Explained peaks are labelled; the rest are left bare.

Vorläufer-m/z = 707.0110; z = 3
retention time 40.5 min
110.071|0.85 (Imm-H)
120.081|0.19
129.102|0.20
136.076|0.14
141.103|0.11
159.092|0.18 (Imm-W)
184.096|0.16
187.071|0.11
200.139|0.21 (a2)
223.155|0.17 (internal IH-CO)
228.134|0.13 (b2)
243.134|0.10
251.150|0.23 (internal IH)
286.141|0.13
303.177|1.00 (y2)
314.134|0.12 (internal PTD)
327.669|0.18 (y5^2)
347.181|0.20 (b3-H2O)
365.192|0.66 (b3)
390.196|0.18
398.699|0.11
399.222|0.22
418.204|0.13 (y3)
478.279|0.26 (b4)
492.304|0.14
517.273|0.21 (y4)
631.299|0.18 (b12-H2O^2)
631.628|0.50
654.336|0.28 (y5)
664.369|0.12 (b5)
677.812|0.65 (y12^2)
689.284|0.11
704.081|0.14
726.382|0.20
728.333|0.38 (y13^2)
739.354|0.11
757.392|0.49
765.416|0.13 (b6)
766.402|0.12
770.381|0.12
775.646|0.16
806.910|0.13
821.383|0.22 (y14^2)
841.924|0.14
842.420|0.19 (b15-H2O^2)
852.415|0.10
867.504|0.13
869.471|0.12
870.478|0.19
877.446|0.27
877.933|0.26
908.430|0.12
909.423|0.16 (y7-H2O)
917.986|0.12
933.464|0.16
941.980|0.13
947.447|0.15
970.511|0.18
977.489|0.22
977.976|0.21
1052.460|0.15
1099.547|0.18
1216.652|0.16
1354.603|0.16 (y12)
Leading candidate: NIHLWTPTDGGSWHVDQR (0.99)
Modifications: none
Molecular formula: C94H135N29O28
Monoisotopic mass: 2118.0031 Da
Mass error: +3.8 ppm
Explained intensity: 50%
Bonds covered: 9 of 17
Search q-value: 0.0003
Source protein: Glutamate-rich WD repeat-containing protein 1 (GRWD1, Q9BQ67)
Measured neutral mass: 2118.011 Da

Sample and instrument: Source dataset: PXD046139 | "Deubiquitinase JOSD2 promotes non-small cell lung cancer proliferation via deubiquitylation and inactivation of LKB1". Sample organism: Homo sapiens. Recorded for this sample: material: cell lysate affinity pull-down. Protein cleavage by trypsin. Acquisition: HCD on Q Exactive Plus.